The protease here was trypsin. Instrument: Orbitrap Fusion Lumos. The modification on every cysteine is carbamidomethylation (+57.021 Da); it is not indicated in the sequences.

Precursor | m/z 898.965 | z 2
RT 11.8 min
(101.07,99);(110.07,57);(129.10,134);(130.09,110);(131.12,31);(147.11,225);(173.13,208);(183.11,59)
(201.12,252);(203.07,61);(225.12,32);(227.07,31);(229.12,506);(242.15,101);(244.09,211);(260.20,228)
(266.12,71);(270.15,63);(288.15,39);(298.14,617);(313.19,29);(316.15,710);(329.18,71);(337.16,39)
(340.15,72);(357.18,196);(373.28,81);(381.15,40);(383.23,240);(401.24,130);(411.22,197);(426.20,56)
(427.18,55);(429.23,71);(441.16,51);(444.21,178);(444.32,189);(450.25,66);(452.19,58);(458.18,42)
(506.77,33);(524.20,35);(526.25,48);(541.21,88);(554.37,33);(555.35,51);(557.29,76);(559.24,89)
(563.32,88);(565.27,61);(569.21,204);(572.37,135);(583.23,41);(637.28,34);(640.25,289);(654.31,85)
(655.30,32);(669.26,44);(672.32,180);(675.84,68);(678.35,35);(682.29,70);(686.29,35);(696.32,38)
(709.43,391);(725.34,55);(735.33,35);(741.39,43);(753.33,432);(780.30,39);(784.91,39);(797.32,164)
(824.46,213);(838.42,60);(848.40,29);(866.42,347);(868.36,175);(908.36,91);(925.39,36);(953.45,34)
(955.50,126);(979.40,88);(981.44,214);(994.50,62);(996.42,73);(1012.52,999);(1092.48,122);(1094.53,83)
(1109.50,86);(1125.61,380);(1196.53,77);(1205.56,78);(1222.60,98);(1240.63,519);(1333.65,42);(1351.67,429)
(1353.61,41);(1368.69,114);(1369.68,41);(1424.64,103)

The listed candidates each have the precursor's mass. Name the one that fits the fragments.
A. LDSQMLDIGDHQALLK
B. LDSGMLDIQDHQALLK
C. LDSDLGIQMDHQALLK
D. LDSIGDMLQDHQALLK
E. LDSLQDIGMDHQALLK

LDSLQDIGMDHQALLK, listed as E. Number of matched b and y ions: 14 for A, 13 for B, 14 for C, 15 for D and 22 for E.

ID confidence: 99%
Ion assignments: 101.07 = imm. Q; 110.07 = imm. H; 129.10 = y_1-H2O; 130.09 = y_1-NH3; 147.11 = y_1; 201.12 = a_2; 203.07 = internal DS; 229.12 = b_2; 242.15 = internal LQ; 244.09 = internal QD; 260.20 = y_2; 266.12 = internal HQ; 288.15 = a_3; 298.14 = b_3-H2O; 313.19 = internal QAL; 316.15 = b_3; 329.18 = internal SLQ; 337.16 = internal HQA; 357.18 = internal LQD; 373.28 = y_3; 381.15 = internal DHQ; 401.24 = a_4; 411.22 = b_4-H2O; 429.23 = b_4; 441.16 = internal GMDH; 444.21 = internal DSLQ; 444.32 = y_4; 450.25 = internal HQAL; 452.19 = internal DHQA; 506.77 = y_9(2+); 555.35 = y_5-NH3; 557.29 = b_5; 572.37 = y_5; 654.31 = b_6-H2O; 655.30 = b_6-NH3; 672.32 = b_6; 675.84 = y_12-H2O(2+); 709.43 = y_6; 741.39 = y_13(2+); 784.91 = y_14(2+); 824.46 = y_7; 955.50 = y_8; 994.50 = y_9-H2O; 1012.52 = y_9; 1125.61 = y_10; 1240.63 = y_11; 1351.67 = y_12-NH3; 1353.61 = b_12; 1368.69 = y_12; 1424.64 = b_13